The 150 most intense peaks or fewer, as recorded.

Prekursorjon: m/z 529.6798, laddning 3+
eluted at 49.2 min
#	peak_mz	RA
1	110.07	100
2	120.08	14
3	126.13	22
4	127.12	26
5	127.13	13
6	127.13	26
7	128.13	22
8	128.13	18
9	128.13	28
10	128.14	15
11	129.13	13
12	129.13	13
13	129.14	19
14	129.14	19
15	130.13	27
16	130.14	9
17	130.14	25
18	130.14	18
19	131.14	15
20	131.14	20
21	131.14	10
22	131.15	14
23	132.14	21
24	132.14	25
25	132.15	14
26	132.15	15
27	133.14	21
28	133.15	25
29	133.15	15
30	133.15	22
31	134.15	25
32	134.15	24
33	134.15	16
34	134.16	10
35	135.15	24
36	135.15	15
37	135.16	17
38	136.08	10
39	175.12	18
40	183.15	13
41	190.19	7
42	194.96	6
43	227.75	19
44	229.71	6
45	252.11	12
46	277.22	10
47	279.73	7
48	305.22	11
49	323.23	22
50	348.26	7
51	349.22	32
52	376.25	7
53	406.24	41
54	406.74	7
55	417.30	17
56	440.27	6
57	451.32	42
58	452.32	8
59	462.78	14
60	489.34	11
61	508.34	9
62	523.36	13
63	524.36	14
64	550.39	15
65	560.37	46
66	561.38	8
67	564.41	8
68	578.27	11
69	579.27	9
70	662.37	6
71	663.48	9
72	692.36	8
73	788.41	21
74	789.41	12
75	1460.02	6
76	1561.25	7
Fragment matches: 110.07 H immonium; 126.13 reporter; 127.12 reporter; 127.13 reporter; 127.13 reporter; 128.13 reporter; 128.13 reporter; 128.13 reporter; 128.14 reporter; 129.13 reporter; 129.13 reporter; 129.14 reporter; 129.14 reporter; 130.13 reporter; 130.14 reporter; 130.14 reporter; 130.14 reporter; 131.14 reporter; 131.14 reporter; 131.14 reporter; 131.15 reporter; 132.14 reporter; 132.14 reporter; 132.15 reporter; 132.15 reporter; 133.14 reporter; 133.15 reporter; 133.15 reporter; 133.15 reporter; 134.15 reporter; 134.15 reporter; 134.15 reporter; 134.16 reporter; 135.15 reporter; 135.15 reporter; 135.16 reporter; 252.11 int. HN; 305.22 whole tag; 348.26 a1; 349.22 b4 2+; 376.25 b1; 406.24 b5 2+; 406.74 b5 2+ isotope; 451.32 y1; 452.32 y1 isotope; 462.78 b6 2+; 489.34 b2; 550.39 y2; 560.37 b3; 561.38 b3 isotope; 663.48 y3
Possible peptides:
1. (tmtpro)-ALAHNLLVK(tmtpro), very strong
Modified residues: a TMTpro tag on the N-terminus and a TMTpro tag on K9
Formula: C61[13C]14H129N15[15N]4O17
Calculated monoisotopic mass: 1586.0165 Da
Precursor mass error: +0.7 ppm
Backbone bonds with an ion: 8 of 8
Source protein: Histone-lysine N-methyltransferase PRDM16 (PRDM16, Q9HAZ2)
Residues: 744-752
Organism: Homo sapiens
Observed mass: 1586.018 Da
Order not fixed by the main ion series: none

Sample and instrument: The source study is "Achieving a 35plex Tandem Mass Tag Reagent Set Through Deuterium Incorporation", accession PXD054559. Organism(s): Homo sapiens. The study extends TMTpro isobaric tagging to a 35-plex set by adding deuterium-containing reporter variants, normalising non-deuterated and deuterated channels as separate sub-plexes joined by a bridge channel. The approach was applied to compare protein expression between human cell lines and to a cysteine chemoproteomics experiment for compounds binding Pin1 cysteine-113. The sample: material: cells. Proteolytic enzyme: trypsin. The method of fragmentation was HCD.